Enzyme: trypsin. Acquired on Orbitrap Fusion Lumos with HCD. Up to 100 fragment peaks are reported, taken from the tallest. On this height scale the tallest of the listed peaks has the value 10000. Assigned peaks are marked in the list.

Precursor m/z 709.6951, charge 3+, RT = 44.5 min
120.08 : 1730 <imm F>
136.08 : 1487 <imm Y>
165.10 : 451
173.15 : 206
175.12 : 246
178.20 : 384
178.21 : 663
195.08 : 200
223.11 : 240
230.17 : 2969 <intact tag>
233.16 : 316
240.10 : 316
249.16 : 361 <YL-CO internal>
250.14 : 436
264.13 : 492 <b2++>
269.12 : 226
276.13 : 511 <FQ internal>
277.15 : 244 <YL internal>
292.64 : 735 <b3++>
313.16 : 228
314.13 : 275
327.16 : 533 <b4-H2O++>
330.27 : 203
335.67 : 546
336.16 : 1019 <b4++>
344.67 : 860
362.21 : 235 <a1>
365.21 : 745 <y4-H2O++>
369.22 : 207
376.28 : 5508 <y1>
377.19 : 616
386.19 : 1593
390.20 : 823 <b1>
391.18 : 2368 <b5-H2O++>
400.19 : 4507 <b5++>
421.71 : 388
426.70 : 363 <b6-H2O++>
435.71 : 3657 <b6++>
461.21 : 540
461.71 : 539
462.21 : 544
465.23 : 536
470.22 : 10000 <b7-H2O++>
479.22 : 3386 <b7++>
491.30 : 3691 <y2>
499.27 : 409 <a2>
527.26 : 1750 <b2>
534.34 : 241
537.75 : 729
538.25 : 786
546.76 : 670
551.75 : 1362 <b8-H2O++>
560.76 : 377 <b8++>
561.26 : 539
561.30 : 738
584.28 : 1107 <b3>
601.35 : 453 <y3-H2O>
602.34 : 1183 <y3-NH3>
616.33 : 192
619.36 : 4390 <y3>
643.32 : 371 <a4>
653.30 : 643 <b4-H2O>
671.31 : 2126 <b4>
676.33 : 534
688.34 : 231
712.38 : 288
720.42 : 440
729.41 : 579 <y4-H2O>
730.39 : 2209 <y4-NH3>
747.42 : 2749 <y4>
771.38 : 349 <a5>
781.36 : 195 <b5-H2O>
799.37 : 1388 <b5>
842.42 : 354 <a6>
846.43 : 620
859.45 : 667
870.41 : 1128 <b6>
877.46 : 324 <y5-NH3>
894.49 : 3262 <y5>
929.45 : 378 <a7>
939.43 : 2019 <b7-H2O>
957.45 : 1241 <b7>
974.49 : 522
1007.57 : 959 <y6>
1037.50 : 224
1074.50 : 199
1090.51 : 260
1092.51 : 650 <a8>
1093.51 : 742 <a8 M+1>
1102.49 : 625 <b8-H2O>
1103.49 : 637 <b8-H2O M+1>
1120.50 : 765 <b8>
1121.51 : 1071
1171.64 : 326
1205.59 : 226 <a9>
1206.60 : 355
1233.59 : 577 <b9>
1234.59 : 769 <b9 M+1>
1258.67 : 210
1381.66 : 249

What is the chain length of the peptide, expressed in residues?
The peptide has 14 residues.

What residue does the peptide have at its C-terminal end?
It is lysine (K).

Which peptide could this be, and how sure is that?
[TMT6plex]-C[Carbamidomethyl]HGSQASYLFQQDK[TMT6plex]
Assignment confidence: very strong